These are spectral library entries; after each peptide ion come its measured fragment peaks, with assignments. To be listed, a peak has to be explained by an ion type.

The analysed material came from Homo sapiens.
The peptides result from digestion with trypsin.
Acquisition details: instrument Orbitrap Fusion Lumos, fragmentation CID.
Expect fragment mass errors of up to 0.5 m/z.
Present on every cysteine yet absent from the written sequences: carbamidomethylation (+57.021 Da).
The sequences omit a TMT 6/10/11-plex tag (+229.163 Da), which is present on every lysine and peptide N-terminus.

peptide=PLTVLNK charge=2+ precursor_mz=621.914
603.4  1.000 (y3)
803.5  0.734 (y5)
702.5  0.632 (y4)
440.3  0.627 (b2)
541.3  0.626 (b3)
640.4  0.522 (b4)
490.3  0.488 (y2)
613.4  0.470 (precursor-H2O++)
753.5  0.464 (b5)
376.2  0.308 (y1)
523.3  0.298 (b3-H2O)
412.3  0.247 (a2)
867.5  0.229 (b6)
916.6  0.172 (y6)
473.3  0.118 (y2-NH3)
542.5  0.099 (b3 13C)
868.5  0.090 (b6 13C)
586.3  0.058 (y3-NH3)
785.4  0.053 (y5-H2O)
804.4  0.046 (y5 13C)
703.4  0.043 (y4 13C)
Certainty: 99%

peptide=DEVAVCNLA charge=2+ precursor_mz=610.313
743.4  1.000 (b5)
477.2  0.442 (y4)
1017.5  0.324 (b7)
601.5  0.303 (precursor-H2O++)
644.3  0.214 (b4)
903.4  0.169 (b6)
460.2  0.166 (y4-NH3)
576.3  0.121 (y5)
573.3  0.110 (b3)
Certainty: 99%

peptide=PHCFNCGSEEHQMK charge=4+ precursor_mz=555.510
588.1  1.000 (y8++)
668.2  0.765 (y9++)
724.7  0.642 (y10++ or b10++)
443.4  0.635 (b5++)
507.3  0.633 (y2)
464.3  0.567 (b2)
586.3  0.558 (y12+++ or b8-H2O++)
571.9  0.496 (b12+++)
312.7  0.478 (b3++)
451.4  0.442 (y5++)
660.0  0.435 (b9++)
376.3  0.425 (y1)
635.4  0.379 (y3)
465.3  0.228 (b2 13C)
508.3  0.187 (y2 13C)
636.5  0.176 (y3 13C)
624.3  0.146 (b3)
Certainty: 99%